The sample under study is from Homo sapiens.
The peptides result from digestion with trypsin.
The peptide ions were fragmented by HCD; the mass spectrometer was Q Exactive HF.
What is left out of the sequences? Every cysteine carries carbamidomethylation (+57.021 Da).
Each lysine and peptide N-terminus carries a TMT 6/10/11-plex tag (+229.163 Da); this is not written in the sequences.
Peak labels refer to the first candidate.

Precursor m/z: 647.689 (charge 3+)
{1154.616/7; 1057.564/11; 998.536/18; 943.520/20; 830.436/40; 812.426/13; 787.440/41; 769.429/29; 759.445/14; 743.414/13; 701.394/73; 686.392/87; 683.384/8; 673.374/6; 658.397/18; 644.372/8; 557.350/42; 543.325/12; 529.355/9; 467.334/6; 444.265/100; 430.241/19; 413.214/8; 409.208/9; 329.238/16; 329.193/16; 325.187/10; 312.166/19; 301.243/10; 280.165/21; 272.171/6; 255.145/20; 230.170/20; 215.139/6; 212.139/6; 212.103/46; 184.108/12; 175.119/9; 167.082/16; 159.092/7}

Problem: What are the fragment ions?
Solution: 444.265 b2, 686.392 b4, 701.394 y7, 212.103 internal PN, 557.350 b3, 787.440 b5, 830.436 y8, 769.429 b5-18, 255.145 y2-17, 943.520 y9, 230.170 whole tag, 430.241 y4, 312.166 y3-17, 658.397 a4, 998.536 b7, 329.238 b1, 329.193 y3, 759.445 a5, 812.426 y8-18, 543.325 y5, 184.108 internal PN-28, 1057.564 y10, 301.243 a1, 325.187 internal PNL, 175.119 y1, 529.355 a3, 644.372 y6, 413.214 y4-17, 683.384 y7-18, 1154.616 y11, 215.139 internal TL, 272.171 y2

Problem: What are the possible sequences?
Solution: VDIETPNLEGTLTGPR
Probability correct: 99%